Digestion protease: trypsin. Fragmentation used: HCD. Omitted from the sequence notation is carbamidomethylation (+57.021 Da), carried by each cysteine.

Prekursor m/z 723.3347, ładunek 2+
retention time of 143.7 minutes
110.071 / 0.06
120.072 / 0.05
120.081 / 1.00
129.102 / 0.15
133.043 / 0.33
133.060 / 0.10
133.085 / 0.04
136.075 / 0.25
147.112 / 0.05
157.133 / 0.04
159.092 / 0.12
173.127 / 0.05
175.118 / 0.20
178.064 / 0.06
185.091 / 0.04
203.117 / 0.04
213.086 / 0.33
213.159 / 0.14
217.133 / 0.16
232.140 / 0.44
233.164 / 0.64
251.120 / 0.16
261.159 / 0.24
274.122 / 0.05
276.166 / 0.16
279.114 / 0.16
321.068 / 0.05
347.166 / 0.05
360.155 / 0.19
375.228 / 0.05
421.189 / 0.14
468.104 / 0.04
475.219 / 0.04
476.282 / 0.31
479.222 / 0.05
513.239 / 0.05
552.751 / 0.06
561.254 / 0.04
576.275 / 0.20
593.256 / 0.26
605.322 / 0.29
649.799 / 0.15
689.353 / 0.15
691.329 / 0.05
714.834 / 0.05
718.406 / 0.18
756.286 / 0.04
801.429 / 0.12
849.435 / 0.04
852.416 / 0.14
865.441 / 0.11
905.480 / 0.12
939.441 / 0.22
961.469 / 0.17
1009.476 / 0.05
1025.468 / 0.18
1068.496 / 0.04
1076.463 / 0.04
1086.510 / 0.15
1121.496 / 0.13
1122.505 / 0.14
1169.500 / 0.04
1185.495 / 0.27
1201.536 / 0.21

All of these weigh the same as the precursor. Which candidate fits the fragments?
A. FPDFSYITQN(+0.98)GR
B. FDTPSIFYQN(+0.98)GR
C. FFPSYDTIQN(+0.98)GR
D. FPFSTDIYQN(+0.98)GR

FPDFSYITQN(+0.98)GR, choice A. For the b and y ions, the match counts are 12 for A, 5 for B, 8 for C and 7 for D.

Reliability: 99%
Annotation:
120.081 imm F
136.075 imm Y
175.118 y1
217.133 a2
232.140 y2
347.166 y3
360.155 b3
475.219 y4
576.275 y5
649.799 y11++
689.353 y6
714.834 prec-NH3++
852.416 y7
939.441 y8
1068.496 y9-H2O
1086.510 y9
1201.536 y10
Probably co-isolated: FLCCM(+15.99)LETVTR [z=2] - b2 261.159, y2 276.166, b3 421.189, y4 476.282, y5 605.322, y6 718.406, y7 865.441, y8 1025.468, y9 1185.495